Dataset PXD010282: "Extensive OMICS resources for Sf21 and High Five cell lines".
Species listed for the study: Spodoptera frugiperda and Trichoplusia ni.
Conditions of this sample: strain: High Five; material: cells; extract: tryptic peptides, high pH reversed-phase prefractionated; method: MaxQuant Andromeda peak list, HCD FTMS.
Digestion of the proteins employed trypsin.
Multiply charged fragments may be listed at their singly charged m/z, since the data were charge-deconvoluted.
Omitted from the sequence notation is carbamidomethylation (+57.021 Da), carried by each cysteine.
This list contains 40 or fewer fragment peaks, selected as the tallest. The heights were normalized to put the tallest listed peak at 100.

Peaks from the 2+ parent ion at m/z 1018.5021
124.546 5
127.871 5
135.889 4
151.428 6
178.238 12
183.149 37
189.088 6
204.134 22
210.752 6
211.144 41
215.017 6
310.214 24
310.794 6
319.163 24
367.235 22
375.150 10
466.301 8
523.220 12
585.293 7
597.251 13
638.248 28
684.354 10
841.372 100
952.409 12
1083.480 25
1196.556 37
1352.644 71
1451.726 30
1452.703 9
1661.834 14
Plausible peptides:
  STGEPIVGVINQPFYDN(+0.98)GK, probability 0.99
Molecular formula: C91H138N22O31
Intensity explained: 90%
Cleavages seen: 10 of 18
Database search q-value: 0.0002
Source protein: Inositol polyphosphate 1-phosphatase (LOC113500690, A0A7E5W9K2)
Organism: Trichoplusia ni
Neutral mass: 2034.990 Da
Order not fixed by the main ion series: S1-T2, G3-E4, P5-I6, G8-V9, N11-Q12, P13-F14, Y15-D16, G18-K19
Assigned peaks: y2 204.134, y3 319.163, y5 597.251, y7 841.372, y9 1083.480, y10 1196.556, y12 1352.644, y13 1451.726, y15 1661.834, b2 189.088, b4 375.150, b6 585.293, b7 684.354, y8-NH3 952.409, int PI-CO 183.149, int PI 211.144, int PIV 310.214, int PIVG 367.235, int PIVGV 466.301, int PFYD 523.220, int PFYDN(+0.98) 638.248